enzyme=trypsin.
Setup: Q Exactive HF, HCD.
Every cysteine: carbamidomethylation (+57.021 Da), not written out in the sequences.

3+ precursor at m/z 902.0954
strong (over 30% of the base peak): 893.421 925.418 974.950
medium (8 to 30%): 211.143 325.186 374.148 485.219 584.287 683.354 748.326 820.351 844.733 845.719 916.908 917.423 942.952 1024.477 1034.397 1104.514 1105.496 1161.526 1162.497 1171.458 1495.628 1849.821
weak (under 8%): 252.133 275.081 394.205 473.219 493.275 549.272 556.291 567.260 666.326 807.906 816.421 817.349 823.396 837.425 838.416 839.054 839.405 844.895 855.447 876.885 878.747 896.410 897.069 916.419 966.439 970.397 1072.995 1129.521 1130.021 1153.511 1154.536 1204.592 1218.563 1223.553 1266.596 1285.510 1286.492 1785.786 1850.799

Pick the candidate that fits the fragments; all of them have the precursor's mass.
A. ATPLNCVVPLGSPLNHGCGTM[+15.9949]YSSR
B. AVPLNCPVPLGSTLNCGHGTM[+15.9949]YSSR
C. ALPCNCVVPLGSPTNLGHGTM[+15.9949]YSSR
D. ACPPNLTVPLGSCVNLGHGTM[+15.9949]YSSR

Choice A (ATPLNCVVPLGSPLNHGCGTM[+15.9949]YSSR). In terms of matched b and y ions, the counts are 16 for A, 5 for B, 1 for C and 1 for D.

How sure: 0.99
Fragment matches: y17++ (925.418), y18++ (974.950), y17-CH4SO++ (893.421), y23+++ (844.733), int PLNCVV (683.354), int PLN (325.186), y21++ (1161.526), y20++ (1104.514), int PLNCV (584.287), y19++ (1024.477), y9 (1034.397), y18-CH4SO++ (942.952), y17-NH3++ (916.908), y13++ (748.326), int NCV (374.148), int PL (211.143), y17 (1849.821), y15++ (820.351), y10 (1171.458), int PLNC (485.219), y13 (1495.628), y21-CH4SO++ 13C (1130.021), b8-H2O (837.425), b8-NH3 (838.416), y23++ (1266.596), y17-H2O++ (916.419), int NCVV (473.219), y18-NH3++ (966.439), y9-CH4SO (970.397), int NC (275.081), y11 (1285.510), b3-H2O (252.133), p-NH3+++ (896.410), y16-CH4SO++ (844.895), b8 (855.447), y21-CH4SO++ (1129.521), y16++ (876.885), y7 (817.349)